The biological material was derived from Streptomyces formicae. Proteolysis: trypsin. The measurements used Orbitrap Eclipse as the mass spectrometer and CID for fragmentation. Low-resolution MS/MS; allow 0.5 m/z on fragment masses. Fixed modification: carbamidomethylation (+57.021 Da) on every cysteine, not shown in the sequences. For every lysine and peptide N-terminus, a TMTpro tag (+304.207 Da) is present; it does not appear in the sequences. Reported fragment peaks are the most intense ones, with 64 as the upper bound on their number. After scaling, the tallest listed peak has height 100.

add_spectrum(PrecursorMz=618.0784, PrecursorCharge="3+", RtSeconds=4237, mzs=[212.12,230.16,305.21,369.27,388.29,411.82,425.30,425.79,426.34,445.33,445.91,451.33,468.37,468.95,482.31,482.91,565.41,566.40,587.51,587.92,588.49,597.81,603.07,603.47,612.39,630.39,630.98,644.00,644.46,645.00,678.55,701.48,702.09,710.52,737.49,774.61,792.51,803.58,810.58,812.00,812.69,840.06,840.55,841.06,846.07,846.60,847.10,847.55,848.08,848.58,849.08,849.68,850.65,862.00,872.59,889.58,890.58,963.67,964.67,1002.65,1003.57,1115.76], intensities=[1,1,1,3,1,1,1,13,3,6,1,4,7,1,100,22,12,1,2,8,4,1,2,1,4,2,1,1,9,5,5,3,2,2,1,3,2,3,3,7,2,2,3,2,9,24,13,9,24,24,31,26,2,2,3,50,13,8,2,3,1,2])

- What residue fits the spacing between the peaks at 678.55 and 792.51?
  The two peaks differ by 113.96; this matches asparagine (N), residue mass 114.04.

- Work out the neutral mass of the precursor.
  Applying (m/z − 1.00728) × 3 yields 1851.213 Da.

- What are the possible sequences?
  KLLPNINK (confident)

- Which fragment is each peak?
  b_1^2 (369.27), b_2^2 (425.79), y_5^2 (445.33), y_1 (451.33), b_3^2 (482.31), y_2 (565.41), y_2 M+1 (566.40), b_5^2 (587.92), b_6^2 (644.46), y_3 (678.55), b_7^2 (701.48), y_4 (792.51), b_2 (850.65), y_5-NH3 (872.59), y_5 (889.58), y_5 M+1 (890.58), b_3 (963.67), b_3 M+1 (964.67), y_6 (1002.65), y_6 M+1 (1003.57), y_7 (1115.76)